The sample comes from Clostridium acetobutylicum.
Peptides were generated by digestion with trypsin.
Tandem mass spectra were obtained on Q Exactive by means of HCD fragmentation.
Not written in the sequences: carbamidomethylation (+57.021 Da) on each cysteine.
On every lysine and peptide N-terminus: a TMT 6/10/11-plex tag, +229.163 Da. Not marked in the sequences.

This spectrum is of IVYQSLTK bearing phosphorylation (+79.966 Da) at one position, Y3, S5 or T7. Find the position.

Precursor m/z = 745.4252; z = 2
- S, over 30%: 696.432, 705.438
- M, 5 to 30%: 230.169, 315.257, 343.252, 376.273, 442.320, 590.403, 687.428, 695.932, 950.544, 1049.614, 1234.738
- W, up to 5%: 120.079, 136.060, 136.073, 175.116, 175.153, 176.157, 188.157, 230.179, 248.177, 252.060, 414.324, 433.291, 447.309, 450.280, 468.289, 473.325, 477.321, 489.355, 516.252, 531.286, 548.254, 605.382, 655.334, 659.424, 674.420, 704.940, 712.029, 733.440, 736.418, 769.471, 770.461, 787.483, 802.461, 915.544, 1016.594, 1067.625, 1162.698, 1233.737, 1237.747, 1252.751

The modification sits at S5, so the peptide is IVYQS(+79.97)LTK. Localization to S5 is in line with b3+ at 605.382 and b4+ at 733.440; localization to Y3 is not. Judged by y2+ at 477.321 and y3+ at 590.403, the fit is to S5 and not to T7.

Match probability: 0.99
Ions assigned: y1+ = 376.27, y2+ = 477.32, y3+ = 590.40, b1+ = 343.25, b2+ = 442.32, b3+ = 605.38, b4+ = 733.44, y4-H3PO4+ = 659.42, y5-H3PO4+ = 787.48, y6-H3PO4+ = 950.54, y6-NH3++ = 516.25, y7-H3PO4+ = 1049.61, b5-H3PO4+ = 802.46, b6-H3PO4+ = 915.54, b7-H3PO4+ = 1016.59, a1+ = 315.26, a2+ = 414.32, prec-H3PO4++ = 696.43, prec-H2O++ = 736.42, imm Y = 136.07, tag ion = 230.17